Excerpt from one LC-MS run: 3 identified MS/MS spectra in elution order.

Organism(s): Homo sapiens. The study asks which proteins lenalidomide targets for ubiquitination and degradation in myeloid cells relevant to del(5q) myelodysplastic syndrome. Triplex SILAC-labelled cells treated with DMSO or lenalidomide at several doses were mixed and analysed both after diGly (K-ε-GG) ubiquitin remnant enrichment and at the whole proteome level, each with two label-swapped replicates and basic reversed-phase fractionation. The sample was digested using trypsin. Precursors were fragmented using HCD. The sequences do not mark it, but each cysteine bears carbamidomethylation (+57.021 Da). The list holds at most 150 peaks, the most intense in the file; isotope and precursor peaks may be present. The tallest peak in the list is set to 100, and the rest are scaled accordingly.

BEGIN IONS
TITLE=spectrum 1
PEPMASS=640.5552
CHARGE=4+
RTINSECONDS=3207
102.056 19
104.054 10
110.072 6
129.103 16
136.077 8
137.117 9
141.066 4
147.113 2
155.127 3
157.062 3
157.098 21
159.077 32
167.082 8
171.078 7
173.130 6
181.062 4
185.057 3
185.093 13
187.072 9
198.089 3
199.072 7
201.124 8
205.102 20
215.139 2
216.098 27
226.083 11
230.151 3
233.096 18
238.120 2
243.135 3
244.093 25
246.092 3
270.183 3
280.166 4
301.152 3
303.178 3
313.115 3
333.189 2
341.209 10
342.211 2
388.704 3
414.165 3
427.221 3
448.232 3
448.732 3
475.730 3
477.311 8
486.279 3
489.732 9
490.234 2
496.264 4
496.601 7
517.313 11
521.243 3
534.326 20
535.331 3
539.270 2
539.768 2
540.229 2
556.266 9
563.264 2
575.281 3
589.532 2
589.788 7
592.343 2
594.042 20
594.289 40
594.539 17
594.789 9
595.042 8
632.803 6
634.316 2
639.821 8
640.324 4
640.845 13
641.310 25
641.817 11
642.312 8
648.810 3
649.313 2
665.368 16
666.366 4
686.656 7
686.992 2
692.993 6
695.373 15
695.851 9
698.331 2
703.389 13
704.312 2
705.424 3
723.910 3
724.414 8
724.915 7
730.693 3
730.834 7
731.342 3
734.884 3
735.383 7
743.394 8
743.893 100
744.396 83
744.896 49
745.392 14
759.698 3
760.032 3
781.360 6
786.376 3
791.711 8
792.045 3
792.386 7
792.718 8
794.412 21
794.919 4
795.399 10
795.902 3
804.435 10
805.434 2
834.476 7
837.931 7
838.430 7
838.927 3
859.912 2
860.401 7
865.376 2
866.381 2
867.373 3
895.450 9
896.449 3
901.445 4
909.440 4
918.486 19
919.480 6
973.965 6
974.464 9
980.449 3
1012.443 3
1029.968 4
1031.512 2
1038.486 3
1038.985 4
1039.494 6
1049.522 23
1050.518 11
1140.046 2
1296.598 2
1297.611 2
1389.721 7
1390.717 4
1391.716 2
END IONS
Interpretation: DAPSLEEVEGHVADGSATEMGTTKK
Estimated probability: 99%
Bond coverage: 12 of 24
Fragment annotation:
147.113  y1
477.311  y4
534.326  y5
665.368  y6
333.189  y6^2
794.412  y7
895.450  y8
448.232  y8^2
1296.598  y13
648.810  y13^2
859.912  y17^2
909.440  y18^2
973.965  y19^2
1038.486  y20^2
791.711  y23^3
594.042  y23^4
187.072  b2
129.103  y1-H2O
230.151  y4-H2O^2
388.704  y7-H2O^2
786.376  y16-H2O^2
1029.968  y20-NH3^2
159.077  a2
198.089  internal GSA-H2O
216.098  internal GSA
244.093  internal ADG
427.221  internal PSLE
556.266  internal PSLEE
102.056  imm E
104.054  imm M
110.072  imm H
448.732  y8^2+i
535.331  y5+i
594.289  y23^4+i
594.539  y23^4+2i
594.789  y23^4+3i
649.313  y13^2+i
666.366  y6+i
792.045  y23^3+i
792.386  y23^3+2i
792.718  y23^3+3i
896.449  y8+i
974.464  y19^2+i
1038.985  y20^2+i
1039.494  y20^2+2i
1297.611  y13+i

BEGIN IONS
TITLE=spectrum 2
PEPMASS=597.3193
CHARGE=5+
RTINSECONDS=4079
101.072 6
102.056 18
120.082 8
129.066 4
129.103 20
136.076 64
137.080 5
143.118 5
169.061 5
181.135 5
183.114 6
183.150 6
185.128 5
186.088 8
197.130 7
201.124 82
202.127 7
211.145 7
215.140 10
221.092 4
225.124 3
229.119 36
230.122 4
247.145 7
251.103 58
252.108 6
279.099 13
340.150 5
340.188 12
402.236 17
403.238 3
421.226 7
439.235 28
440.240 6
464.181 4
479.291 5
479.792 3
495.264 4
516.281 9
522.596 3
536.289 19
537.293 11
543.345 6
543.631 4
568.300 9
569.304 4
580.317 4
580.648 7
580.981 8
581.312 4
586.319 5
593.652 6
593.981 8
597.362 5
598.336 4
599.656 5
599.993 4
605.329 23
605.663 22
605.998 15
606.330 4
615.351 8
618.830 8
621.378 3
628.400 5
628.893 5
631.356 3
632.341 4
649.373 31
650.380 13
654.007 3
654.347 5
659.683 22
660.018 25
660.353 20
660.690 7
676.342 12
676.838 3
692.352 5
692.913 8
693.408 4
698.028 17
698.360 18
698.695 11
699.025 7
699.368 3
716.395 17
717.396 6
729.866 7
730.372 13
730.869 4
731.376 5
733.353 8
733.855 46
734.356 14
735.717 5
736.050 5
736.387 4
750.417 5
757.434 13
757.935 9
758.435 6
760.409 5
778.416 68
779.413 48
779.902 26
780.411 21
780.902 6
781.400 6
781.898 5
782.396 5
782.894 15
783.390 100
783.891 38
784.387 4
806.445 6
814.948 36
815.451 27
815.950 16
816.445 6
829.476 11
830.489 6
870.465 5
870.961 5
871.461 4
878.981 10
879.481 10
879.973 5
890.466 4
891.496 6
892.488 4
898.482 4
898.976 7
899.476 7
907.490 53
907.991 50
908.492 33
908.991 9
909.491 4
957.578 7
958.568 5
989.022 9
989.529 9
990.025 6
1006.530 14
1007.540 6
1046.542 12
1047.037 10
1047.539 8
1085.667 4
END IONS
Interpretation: KFYPLEIDYGQDEEAVKKLTVNPGTK
Estimated probability: 99%
Bond coverage: 19 of 25
Fragment annotation:
402.236  y4
516.281  y5
615.351  y6
716.395  y7
829.476  y8
957.578  y9
479.291  y9^2
1085.667  y10
543.345  y10^2
628.400  y12^2
692.913  y13^2
757.434  y14^2
814.948  y15^2
543.631  y15^3
878.981  y16^2
586.319  y16^3
907.490  y17^2
605.329  y17^3
989.022  y18^2
659.683  y18^3
1046.542  y19^2
698.028  y19^3
735.717  y20^3
439.235  b3
536.289  b4
649.373  b5
778.416  b6
891.496  b7
1006.530  b8
129.103  y1-H2O
806.445  y15-NH3^2
870.465  y16-NH3^2
898.482  y17-H2O^2
898.976  y17-NH3^2
421.226  b3-H2O
631.356  b5-H2O
632.341  b5-NH3
760.409  b6-H2O
621.378  a5
750.417  a6
183.114  internal TV-H2O
183.150  internal PL-CO
186.088  internal GQ
197.130  internal LT-H2O
201.124  internal TV
211.145  internal PL
215.140  internal LT
221.092  internal YG
229.119  internal ID
251.103  internal DY-CO
279.099  internal DY
340.188  internal PLE
464.181  internal DYGQ
568.300  internal PLEID
101.072  imm Q
102.056  imm E
120.082  imm F
136.076  imm Y
137.080  imm Y+i
202.127  internal TV+i
230.122  internal ID+i
252.108  internal DY-CO+i
403.238  y4+i
440.240  b3+i
479.792  y9^2+i
537.293  b4+i
569.304  internal PLEID+i
605.663  y17^3+i
605.998  y17^3+2i
606.330  y17^3+3i
650.380  b5+i
660.018  y18^3+i
660.353  y18^3+2i
660.690  y18^3+3i
698.360  y19^3+i
698.695  y19^3+2i
699.025  y19^3+3i
717.396  y7+i
736.050  y20^3+i
736.387  y20^3+2i
757.935  y14^2+i
758.435  y14^2+2i
779.413  b6+i
780.411  b6+2i
815.451  y15^2+i
815.950  y15^2+2i
816.445  y15^2+3i
870.961  y16-NH3^2+i
871.461  y16-NH3^2+2i
879.481  y16^2+i
899.476  y17-NH3^2+i
907.991  y17^2+i
908.492  y17^2+2i
908.991  y17^2+3i
989.529  y18^2+i
990.025  y18^2+2i
1007.540  b8+i
1047.037  y19^2+i
1047.539  y19^2+2i

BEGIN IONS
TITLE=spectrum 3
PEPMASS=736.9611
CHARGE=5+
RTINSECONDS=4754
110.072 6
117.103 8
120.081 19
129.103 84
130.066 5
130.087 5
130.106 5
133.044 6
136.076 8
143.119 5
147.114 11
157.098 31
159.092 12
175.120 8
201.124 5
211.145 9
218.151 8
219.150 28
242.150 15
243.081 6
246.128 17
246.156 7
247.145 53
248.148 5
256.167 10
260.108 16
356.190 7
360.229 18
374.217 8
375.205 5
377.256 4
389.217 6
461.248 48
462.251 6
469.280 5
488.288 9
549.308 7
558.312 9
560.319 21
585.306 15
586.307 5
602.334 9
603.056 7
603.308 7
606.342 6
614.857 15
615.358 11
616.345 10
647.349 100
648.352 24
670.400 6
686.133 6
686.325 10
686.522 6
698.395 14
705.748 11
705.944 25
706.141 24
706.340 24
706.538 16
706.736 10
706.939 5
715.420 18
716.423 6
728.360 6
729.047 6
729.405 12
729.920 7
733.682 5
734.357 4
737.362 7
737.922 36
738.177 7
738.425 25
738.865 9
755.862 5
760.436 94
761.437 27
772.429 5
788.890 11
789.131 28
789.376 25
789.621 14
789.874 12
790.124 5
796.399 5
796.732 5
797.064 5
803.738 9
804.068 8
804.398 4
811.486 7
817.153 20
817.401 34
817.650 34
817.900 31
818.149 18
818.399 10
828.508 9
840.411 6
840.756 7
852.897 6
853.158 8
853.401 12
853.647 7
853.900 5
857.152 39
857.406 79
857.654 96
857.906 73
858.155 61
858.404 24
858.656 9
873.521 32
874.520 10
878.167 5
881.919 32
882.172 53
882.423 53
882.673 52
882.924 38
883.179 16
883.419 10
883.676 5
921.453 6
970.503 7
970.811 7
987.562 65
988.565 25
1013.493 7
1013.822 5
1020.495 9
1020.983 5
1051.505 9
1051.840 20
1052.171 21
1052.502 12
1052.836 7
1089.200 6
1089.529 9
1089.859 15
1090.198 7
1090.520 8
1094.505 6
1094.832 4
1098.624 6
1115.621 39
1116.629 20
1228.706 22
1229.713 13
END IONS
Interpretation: GVVCIDEFDKMSDMDRTAIHEVMEQGRVTIAK
Estimated probability: 90%
Bond coverage: 9 of 31
Fragment annotation:
147.114  y1
218.151  y2
616.345  y11^2
729.047  y19^3
796.399  y21^3
1051.505  y27^3
1089.200  y28^3
157.098  b2
256.167  b3
130.087  y1-NH3
201.124  y2-NH3
129.103  a2
110.072  imm H
120.081  imm F
133.044  imm C(cam)
130.106  a2+i
796.732  y21^3+i
797.064  y21^3+2i
1051.840  y27^3+i
1052.171  y27^3+2i
1052.502  y27^3+3i
1089.529  y28^3+i
1089.859  y28^3+2i
1090.198  y28^3+3i